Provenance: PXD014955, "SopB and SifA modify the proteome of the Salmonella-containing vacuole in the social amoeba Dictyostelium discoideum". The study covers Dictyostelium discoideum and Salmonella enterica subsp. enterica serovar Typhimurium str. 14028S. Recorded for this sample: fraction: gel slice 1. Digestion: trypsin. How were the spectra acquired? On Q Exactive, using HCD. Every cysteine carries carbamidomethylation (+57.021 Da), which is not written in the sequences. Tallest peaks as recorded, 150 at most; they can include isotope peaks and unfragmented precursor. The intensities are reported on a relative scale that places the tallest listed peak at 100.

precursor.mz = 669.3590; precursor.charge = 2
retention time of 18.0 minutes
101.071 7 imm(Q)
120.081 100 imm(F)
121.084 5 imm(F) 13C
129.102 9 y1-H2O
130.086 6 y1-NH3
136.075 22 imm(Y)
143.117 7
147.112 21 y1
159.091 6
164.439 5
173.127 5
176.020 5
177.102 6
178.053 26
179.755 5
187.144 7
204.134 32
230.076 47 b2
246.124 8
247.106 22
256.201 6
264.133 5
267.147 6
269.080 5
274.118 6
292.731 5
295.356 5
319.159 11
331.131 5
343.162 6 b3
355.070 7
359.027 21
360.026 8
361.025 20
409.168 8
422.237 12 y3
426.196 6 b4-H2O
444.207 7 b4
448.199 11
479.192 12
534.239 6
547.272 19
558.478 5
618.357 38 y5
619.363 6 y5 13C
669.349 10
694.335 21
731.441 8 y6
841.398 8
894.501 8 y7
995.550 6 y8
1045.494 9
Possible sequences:
* DNLTYLPVFQK [0.99]
Mods: none | Chemical formula: C63H96N14O18 | Matched intensity: 47% | Bond coverage: 7 of 10 | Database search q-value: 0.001 | Source protein: eIF-2-alpha kinase activator GCN1 (gcn1, Q54WR2) | Organism: Dictyostelium discoideum | Stretches of unproven order: D1-N2, P7-V8, F9-Q10